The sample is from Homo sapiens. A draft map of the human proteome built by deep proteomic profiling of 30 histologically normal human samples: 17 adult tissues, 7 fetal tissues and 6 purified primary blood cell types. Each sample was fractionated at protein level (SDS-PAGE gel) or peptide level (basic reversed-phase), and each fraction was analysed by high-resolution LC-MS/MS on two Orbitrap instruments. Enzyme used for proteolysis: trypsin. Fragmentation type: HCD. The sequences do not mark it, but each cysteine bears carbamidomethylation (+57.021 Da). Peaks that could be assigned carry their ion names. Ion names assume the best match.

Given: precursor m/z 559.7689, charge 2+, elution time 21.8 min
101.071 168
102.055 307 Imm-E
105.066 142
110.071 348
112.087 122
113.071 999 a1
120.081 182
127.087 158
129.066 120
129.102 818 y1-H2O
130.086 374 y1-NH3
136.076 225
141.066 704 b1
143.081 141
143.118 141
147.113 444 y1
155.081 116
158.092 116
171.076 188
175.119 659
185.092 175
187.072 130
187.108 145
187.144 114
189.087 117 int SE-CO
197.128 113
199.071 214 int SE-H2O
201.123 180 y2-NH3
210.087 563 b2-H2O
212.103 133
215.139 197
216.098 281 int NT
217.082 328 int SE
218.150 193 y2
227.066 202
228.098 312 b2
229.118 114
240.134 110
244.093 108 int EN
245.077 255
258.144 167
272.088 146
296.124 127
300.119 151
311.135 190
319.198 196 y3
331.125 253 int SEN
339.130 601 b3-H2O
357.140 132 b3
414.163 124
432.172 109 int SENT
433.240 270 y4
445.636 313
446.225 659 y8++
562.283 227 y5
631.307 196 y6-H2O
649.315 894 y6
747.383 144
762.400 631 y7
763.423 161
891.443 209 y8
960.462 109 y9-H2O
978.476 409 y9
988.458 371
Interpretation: [+43.0058]-PSELSENTAK (near certain)
Mods: carbamylation on the N-terminus; Monoisotopic mass: 1117.5251 Da; Mass error: -1.7 ppm; Source protein: Aldehyde dehydrogenase family 3 member A2 (ALDH3A2, P51648); Position in protein: 136-145; Organism: Homo sapiens; Residues the ladder does not order: none